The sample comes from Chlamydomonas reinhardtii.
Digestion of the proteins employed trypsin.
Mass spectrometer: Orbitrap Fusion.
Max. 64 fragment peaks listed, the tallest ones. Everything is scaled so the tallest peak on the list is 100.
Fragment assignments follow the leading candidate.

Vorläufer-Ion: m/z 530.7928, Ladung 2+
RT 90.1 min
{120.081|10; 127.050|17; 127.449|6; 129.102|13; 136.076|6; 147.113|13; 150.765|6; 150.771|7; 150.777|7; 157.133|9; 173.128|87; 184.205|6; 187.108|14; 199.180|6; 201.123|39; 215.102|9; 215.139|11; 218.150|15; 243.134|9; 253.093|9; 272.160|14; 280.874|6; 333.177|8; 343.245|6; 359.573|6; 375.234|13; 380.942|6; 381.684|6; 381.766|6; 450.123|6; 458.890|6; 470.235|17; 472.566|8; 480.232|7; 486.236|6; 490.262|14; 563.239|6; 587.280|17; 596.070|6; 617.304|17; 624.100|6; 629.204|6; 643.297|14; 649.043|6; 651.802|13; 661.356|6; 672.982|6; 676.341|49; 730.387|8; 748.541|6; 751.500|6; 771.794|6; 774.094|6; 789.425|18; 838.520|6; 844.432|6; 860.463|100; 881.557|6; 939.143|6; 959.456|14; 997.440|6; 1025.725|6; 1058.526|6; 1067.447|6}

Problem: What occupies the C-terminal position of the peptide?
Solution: It is arginine (R).

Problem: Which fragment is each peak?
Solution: 375.234 is y3 +LSR, 490.262 is y4 +D, 676.341 is y5 +W, 789.425 is y6 +I, 860.463 is y7 +A, 201.123 is b2 +TV, 272.160 is b3 +A, 173.128 is a2, 486.236 is internal-AIWD

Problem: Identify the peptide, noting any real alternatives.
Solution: TVAIWDLSR
Confidence: 99%
Likely also present: GDLEDVDNLFHDAK/3 at m/z 529.91, with 147.113 is y1, 218.150 is y2, 333.177 is y3, 470.235 is y4, 617.304 is y5, 730.387 is y6, 844.432 is y7, 959.456 is y8, 1058.526 is y9